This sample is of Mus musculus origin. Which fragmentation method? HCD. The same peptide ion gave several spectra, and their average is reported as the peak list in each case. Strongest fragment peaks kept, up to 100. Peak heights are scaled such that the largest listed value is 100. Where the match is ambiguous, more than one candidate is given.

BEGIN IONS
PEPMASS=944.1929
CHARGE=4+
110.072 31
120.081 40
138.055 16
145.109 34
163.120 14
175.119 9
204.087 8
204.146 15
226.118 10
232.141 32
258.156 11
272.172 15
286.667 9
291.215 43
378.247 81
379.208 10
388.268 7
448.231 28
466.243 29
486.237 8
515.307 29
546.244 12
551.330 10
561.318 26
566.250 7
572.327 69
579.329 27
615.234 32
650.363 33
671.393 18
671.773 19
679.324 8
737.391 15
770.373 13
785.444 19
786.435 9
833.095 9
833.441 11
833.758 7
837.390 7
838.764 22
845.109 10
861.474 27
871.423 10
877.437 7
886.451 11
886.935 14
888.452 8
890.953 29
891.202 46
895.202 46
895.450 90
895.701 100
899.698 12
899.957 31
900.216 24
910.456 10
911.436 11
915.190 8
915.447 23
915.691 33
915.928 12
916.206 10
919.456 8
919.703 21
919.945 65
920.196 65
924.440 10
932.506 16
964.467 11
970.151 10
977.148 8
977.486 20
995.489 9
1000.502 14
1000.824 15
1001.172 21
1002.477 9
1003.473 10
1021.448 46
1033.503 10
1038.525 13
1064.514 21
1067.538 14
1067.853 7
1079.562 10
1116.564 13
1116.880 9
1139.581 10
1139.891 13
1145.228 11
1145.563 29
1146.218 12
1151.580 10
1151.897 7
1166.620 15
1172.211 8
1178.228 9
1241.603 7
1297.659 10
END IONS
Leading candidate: (itraq4)-SFSLASSGNS(ph)PISQRRPS(ph)QNAMSFFNVGHSK(itraq4) (low); else (itraq4)-SFSLASSGNS(ph)PIS(ph)QRRPSQNAMSFFNVGHSK(itraq4) (very low); else (itraq4)-SFSLASS(ph)GNSPISQRRPS(ph)QNAMSFFNVGHSK(itraq4) (very low); else (itraq4)-SFSLASSGNSPIS(ph)QRRPS(ph)QNAMSFFNVGHSK(itraq4) (very low)
The site of the modification is ambiguous.
Protein: Oxysterol-binding protein-related protein 11 (Osbpl11, Q8CI95)
Organism: Mus musculus
Assignments, taking the likeliest candidate: 110.07 -> Imm-H | 120.08 -> Imm-F | 145.11 -> intact tag | 204.15 -> a1 | 232.14 -> b1 | 258.16 -> y3 2+ | 286.67 -> y4 2+ | 291.22 -> y1 | 378.25 -> y2 | 379.21 -> b2 | 448.23 -> b3-H2O | 466.24 -> b3 | 515.31 -> y3 | 551.33 -> a4 | 561.32 -> b4-H2O | 572.33 -> y4 | 579.33 -> b4 | 650.36 -> b5 | 671.39 -> y5 | 737.39 -> b6 | 785.44 -> y6 | 786.44 -> y6 isotope | 871.42 -> y21 3+ | 919.70 -> p-H3PO4 4+ | 919.95 -> p-H3PO4 4+ isotope | 920.20 -> p-H3PO4 4+ 2nd isotope | 932.51 -> y7 | 977.49 -> b9-H2O | 995.49 -> b9 | 1033.50 -> b18-H3PO4 2+ | 1064.51 -> b10-H3PO4 | 1079.56 -> y8 | 1166.62 -> y9 | 1297.66 -> y10